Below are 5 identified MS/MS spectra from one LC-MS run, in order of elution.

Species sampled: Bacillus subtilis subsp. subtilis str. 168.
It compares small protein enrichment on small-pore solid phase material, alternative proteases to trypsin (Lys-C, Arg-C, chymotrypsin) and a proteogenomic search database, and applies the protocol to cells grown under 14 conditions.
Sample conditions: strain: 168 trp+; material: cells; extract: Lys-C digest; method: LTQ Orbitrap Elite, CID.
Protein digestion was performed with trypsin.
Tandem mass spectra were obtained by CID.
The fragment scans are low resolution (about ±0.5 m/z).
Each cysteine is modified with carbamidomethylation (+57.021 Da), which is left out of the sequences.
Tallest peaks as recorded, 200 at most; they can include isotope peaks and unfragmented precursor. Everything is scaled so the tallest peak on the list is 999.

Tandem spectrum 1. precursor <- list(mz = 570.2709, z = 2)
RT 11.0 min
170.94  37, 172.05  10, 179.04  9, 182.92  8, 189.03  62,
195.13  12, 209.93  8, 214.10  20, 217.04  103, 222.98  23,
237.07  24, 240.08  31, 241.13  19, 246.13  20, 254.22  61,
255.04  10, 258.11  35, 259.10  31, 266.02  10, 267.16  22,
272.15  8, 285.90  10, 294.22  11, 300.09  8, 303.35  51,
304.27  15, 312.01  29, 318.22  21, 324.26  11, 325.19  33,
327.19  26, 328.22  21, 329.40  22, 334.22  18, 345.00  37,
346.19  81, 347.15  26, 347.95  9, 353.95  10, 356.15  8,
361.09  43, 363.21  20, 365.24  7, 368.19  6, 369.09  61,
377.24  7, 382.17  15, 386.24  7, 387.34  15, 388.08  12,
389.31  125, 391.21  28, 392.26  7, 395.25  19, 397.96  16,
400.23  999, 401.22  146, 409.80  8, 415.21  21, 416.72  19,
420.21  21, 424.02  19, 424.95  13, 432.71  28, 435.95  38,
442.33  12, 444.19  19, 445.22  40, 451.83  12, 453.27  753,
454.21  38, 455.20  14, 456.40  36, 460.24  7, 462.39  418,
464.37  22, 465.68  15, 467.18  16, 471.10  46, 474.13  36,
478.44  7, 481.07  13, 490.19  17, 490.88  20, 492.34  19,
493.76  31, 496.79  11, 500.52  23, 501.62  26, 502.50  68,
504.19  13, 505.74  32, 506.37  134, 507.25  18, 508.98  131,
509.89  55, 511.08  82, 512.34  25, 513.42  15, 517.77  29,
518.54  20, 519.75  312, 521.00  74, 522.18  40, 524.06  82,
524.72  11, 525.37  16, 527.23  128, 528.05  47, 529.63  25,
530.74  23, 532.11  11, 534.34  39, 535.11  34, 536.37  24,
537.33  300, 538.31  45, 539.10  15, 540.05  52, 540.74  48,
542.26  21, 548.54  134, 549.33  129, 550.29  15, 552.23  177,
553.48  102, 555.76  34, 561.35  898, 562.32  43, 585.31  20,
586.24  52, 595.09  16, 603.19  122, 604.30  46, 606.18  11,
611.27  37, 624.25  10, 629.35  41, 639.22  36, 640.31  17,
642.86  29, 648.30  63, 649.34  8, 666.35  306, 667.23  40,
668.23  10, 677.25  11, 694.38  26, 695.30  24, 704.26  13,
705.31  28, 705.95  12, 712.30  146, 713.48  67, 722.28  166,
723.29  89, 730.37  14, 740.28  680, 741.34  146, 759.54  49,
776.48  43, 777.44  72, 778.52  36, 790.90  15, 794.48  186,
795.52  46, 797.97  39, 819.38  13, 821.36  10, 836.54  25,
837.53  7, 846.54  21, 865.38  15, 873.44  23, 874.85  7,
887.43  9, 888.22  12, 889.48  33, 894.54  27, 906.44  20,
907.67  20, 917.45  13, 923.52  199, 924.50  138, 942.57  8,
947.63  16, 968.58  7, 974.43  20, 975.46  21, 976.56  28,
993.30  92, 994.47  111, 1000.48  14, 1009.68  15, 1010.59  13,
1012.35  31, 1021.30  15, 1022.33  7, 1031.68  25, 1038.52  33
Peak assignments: y2 +VK 246.13, y4 +PG 400.23, y5 +H 537.33, y6 +E 666.35, y7 +Q 794.48, y8 +E 923.52, y8²⁺ 462.39, y9 +D 1038.52, y9²⁺ 519.75, b2 +TD 217.04, b3 +E 346.19, b4 +Q 474.13, b5 +E 603.19, b6 +H 740.28, b9 +PGV 993.30, y6-H2O 648.30, y8-H2O²⁺ 453.27, b5-NH3 586.24, b6-H2O 722.28, b9-H2O 975.46, a2 189.03, a3 318.22, a6 712.30, parent-H2O²⁺ 561.35, y4 M+1 401.22, y5 M+1 538.31, b5 M+1 604.30, y6 M+1 667.23, b6 M+1 741.34, y7 M+1 795.52, y8 M+1 924.50
First choice: TDEQEHPGVK
Confidence in the match: secure, 99%
Also possible: none
Molecular formula: C47H74N14O19

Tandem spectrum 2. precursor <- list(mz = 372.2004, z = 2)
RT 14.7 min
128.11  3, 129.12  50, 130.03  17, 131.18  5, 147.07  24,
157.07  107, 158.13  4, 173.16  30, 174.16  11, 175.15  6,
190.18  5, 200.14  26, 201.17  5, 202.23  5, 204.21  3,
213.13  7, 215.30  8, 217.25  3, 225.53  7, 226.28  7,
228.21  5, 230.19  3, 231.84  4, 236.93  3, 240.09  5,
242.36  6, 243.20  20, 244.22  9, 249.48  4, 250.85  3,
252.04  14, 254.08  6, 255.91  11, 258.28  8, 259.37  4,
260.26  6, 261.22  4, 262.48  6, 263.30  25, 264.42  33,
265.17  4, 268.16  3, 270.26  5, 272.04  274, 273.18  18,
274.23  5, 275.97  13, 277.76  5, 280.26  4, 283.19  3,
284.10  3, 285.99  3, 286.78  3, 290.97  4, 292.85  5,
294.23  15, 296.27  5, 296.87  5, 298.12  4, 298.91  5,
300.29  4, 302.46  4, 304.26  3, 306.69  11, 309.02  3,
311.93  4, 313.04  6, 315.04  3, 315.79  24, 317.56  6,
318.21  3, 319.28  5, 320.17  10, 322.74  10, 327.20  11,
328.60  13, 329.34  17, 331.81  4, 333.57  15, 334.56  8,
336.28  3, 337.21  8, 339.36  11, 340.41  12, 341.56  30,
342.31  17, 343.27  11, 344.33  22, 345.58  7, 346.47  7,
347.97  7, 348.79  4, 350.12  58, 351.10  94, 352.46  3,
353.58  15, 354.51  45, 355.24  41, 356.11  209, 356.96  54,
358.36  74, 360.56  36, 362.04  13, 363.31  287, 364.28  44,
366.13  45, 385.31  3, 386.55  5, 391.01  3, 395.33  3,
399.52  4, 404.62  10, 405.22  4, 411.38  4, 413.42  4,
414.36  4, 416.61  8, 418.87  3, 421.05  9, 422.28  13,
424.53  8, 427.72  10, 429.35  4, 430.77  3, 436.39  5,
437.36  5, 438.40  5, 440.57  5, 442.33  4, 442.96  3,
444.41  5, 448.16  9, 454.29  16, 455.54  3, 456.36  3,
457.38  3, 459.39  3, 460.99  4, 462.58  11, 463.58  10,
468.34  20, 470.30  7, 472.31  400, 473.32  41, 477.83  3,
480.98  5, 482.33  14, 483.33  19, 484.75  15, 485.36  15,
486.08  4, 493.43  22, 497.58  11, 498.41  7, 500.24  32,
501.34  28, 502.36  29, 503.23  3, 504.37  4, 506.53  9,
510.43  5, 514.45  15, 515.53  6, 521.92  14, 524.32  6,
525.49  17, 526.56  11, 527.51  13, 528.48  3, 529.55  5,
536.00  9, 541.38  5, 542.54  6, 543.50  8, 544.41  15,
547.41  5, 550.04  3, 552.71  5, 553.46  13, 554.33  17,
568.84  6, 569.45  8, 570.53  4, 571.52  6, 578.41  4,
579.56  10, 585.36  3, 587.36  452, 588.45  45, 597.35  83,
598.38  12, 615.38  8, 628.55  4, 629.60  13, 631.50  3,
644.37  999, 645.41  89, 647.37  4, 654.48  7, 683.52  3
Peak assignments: y1 +K 147.07, y4 +PVE 472.31, y5 +D 587.36, y6 +G 644.37, b2 +VG 157.07, b3 +D 272.04, b6 +PVE 597.35, b4-H2O 351.10, parent-H2O²⁺ 363.31, y4 M+1 473.32, y5 M+1 588.45, b6 M+1 598.38, y6 M+1 645.41
First choice: VGDPVEK
Confidence in the match: secure, 99%
Also possible: none
Molecular formula: C32H54N8O12

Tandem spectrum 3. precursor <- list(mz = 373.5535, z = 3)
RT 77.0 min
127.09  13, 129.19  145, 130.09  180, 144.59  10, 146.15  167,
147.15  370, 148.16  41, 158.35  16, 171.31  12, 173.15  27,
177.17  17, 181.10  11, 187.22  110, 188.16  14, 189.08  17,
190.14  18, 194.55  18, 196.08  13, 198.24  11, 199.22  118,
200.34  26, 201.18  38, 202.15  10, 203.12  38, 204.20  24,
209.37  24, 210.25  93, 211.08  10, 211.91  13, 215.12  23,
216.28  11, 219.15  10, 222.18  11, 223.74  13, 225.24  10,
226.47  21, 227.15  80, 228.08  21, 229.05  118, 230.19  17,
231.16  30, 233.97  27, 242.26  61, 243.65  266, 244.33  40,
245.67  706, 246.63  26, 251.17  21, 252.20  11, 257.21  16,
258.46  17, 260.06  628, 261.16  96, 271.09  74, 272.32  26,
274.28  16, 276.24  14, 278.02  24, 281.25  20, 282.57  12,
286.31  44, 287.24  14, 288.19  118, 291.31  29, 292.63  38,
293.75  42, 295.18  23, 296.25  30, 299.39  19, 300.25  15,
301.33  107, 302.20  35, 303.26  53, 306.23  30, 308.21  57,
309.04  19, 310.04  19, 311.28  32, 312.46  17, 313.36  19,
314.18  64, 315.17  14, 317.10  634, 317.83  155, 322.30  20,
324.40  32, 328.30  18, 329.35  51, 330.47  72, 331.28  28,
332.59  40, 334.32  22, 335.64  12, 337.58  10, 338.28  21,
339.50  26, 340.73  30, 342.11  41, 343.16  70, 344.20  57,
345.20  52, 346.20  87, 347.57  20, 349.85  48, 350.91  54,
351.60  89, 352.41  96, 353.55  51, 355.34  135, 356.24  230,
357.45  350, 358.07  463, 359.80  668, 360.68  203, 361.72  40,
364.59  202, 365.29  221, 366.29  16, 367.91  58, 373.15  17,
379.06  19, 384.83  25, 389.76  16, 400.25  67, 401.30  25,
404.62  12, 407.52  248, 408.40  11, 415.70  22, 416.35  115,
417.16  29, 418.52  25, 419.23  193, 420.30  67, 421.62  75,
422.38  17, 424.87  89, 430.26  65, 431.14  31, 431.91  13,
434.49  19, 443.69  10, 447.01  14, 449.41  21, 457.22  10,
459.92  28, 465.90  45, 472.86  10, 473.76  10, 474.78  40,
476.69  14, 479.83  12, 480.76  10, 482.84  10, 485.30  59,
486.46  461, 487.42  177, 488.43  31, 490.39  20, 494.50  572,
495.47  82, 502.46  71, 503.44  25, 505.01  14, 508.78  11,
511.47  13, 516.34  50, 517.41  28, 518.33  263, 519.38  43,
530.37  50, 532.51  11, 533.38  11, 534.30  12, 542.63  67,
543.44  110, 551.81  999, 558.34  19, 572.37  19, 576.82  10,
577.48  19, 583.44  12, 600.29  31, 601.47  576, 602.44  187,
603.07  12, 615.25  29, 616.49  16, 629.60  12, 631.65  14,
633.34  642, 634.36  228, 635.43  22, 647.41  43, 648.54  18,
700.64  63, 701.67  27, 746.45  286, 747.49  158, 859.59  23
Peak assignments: y1 +K 147.15, y3²⁺ +II 187.22, y4 +I 486.46, y4²⁺ 243.65, y5 +D 601.47, y5²⁺ 301.33, y7²⁺ +MV 416.35, y8²⁺ +R 494.50, b2 +MR 288.19, b3 +M 419.23, b3²⁺ 210.25, b4 +V 518.33, b5 +D 633.34, b5²⁺ 317.10, b6 +I 746.45, b7 +I 859.59, y1-H2O 129.19, y1-NH3 130.09, y3-H2O 355.34, b4²⁺ or y2 260.06, b3 M+1 420.30, y4 M+1 487.42, b4 M+1 519.38, y5 M+1 602.44, b5 M+1 634.36, b6 M+1 747.49
First choice: MRMVDIIIK
Confidence in the match: secure, 99%
Also possible: none
Molecular formula: C49H91N13O12S2

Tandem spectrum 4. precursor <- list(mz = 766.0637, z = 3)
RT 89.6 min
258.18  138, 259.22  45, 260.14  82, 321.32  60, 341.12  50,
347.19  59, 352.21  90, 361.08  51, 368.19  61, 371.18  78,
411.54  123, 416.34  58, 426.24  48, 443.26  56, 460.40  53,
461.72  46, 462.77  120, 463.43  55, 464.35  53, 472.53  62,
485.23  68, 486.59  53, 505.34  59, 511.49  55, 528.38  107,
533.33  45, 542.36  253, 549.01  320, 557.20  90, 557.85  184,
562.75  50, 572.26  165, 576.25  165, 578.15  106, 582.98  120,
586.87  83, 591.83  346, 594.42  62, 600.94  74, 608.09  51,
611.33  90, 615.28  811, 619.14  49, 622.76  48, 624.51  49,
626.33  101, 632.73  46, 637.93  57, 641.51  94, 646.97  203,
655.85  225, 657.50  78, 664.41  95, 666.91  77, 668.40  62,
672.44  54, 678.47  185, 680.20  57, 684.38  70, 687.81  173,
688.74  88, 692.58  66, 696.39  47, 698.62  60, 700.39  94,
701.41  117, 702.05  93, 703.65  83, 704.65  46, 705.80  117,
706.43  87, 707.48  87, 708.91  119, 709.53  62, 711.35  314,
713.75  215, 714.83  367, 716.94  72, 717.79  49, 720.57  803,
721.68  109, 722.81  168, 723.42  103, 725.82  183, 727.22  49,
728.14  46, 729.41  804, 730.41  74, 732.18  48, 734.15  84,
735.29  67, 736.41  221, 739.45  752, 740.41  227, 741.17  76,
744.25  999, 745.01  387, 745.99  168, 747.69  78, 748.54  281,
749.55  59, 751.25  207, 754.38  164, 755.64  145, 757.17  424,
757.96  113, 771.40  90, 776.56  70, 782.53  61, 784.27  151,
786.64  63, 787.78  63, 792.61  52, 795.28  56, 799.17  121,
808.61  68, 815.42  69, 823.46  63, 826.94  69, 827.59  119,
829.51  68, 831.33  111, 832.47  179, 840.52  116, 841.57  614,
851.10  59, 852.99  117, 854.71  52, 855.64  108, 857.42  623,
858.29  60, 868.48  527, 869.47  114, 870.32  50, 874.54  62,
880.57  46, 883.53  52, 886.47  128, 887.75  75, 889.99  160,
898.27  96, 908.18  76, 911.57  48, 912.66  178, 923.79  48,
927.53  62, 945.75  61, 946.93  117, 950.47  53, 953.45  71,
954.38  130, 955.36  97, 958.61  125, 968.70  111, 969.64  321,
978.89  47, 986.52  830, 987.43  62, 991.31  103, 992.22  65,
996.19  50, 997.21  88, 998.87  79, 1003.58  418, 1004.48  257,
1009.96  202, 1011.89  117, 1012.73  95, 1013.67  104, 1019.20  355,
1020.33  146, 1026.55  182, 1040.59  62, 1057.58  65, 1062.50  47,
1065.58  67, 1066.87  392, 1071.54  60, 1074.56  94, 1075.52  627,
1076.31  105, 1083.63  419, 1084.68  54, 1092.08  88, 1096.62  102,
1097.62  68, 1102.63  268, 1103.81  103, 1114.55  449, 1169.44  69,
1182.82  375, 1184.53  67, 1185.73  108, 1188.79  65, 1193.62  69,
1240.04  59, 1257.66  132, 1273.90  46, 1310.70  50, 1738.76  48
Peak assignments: y2 +LK 260.14, y5 +PEE 615.28, y6 +N 729.41, y7 +Q 857.42, y8 +E 986.52, y9 +Q 1114.55, y9²⁺ 557.85, y12²⁺ +GGV 664.41, y13²⁺ +T 714.83, b5 626.33, b6 +I 739.45, b7 +E 868.48, b8 +T 969.64, b9 +G 1026.55, b10 +G 1083.63, b10²⁺ 542.36, b11 +V 1182.82, b11²⁺ 591.83, b12 +Q 1310.70, b13²⁺ +E 720.57, b15²⁺ +QN 841.57, b16²⁺ +P 889.99, b18²⁺ +EE 1019.20, b19²⁺ +L 1075.52, b10-H2O 1065.58, b11-H2O²⁺ 582.98, b15-H2O²⁺ 832.47, b13-H2O²⁺ or y6-H2O 711.35, a7 or y7-NH3 840.52, y6 M+1 730.41, b6 M+1 740.41, y7 M+1 858.29, b7 M+1 869.47, y8 M+1 987.43, b10 M+1 1084.68
First choice: DIQRLIETGGVQEQNPEELK
Confidence in the match: secure, 99%
Also possible: none
Molecular formula: C97H162N28O36

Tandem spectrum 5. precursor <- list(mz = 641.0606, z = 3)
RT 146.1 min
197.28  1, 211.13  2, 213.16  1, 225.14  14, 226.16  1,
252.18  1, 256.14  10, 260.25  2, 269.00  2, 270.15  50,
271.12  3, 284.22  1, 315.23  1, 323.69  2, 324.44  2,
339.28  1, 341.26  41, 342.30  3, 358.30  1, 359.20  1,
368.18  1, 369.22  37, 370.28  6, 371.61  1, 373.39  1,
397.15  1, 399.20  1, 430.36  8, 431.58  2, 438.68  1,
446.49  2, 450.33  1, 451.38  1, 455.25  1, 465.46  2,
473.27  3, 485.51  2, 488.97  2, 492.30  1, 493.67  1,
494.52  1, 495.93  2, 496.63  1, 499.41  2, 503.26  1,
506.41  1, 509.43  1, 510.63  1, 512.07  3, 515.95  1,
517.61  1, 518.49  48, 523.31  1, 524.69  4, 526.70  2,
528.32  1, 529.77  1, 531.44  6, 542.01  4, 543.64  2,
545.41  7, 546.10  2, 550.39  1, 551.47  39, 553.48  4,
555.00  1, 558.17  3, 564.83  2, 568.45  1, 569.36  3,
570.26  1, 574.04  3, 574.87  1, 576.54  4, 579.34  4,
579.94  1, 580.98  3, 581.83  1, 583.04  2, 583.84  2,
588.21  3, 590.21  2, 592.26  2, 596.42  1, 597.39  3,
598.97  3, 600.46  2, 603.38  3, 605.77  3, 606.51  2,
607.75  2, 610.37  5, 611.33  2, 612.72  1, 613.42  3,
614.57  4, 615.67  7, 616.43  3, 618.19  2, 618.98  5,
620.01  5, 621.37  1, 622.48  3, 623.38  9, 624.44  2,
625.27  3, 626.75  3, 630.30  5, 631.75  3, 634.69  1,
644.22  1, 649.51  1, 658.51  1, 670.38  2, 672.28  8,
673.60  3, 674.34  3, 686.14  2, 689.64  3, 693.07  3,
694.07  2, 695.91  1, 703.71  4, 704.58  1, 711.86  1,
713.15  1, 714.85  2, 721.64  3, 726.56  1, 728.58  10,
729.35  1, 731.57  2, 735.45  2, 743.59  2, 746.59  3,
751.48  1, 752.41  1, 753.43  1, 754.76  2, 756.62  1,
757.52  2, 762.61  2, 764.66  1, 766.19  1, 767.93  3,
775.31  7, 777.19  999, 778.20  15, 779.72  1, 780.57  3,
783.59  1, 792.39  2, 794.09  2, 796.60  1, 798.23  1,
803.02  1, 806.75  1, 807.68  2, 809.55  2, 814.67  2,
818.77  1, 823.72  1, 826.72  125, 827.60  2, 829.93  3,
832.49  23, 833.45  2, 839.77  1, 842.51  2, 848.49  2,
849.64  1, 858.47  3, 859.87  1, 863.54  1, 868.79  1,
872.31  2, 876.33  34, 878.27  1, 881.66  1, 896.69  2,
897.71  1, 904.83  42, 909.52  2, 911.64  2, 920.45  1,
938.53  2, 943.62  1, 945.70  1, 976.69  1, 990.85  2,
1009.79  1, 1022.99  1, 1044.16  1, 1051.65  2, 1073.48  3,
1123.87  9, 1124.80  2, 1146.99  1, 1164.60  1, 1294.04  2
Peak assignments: y8 832.49, y15²⁺ 777.19, y15³⁺ 518.49, y16²⁺ +V 826.72, y17²⁺ +V 876.33, y18²⁺ +G 904.83, b3 +LGV 270.15, b4 +V 369.22, a4 341.26, b4 M+1 370.28, y8 M+1 833.45
First choice: LGVVPILRAGLGMVDGILK
Confidence in the match: probable, 90%
Also possible: none
Molecular formula: C88H157N23O22S